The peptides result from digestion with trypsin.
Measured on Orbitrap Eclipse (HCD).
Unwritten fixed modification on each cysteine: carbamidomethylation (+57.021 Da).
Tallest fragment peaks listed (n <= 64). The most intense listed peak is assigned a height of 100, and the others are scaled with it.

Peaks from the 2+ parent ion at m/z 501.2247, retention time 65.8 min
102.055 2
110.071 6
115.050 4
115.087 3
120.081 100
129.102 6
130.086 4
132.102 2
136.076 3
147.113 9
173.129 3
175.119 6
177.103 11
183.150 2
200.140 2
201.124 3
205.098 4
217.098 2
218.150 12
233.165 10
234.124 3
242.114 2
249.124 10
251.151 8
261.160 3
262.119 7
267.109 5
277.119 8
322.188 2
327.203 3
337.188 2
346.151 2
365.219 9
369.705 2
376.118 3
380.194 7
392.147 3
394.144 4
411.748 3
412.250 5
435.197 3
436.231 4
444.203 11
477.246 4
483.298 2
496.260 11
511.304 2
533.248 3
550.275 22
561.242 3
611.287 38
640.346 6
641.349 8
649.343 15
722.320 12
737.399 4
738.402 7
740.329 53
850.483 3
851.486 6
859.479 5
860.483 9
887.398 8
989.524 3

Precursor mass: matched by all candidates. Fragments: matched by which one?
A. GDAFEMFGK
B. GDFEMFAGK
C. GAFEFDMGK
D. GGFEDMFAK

(D)

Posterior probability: 0.99
Annotated peaks: {"y1 +K": 147.113, "y2 +A": 218.150, "y3 +F": 365.219, "y4 +M": 496.260, "y5 +D": 611.287, "y6 +E": 740.329, "y7 +F": 887.398, "y7^2": 444.203, "b2 +GG": 115.050, "b3 +F": 262.119, "y1-H2O": 129.102, "y1-NH3": 130.086, "y2-H2O": 200.140, "y2-NH3": 201.124, "y6-H2O": 722.320, "y7-H2O^2": 435.197, "a3": 234.124, "int. GF-CO": 177.103, "int. GF": 205.098, "int. FE-CO": 249.124, "int. FE": 277.119, "int. EDM": 376.118, "int. FED": 392.147, "int. DMF": 394.144, "imm(E)": 102.055, "imm(F)": 120.081}
Further peaks fit a co-eluting peptide: FLLHEPIVNNFR [z=3] - y1 175.119, b2 261.160, y2 322.188, y3 436.231, b4 511.304, y4 550.275, b5 640.346, y5 649.343, b6 737.399, b7 850.483, y7 859.479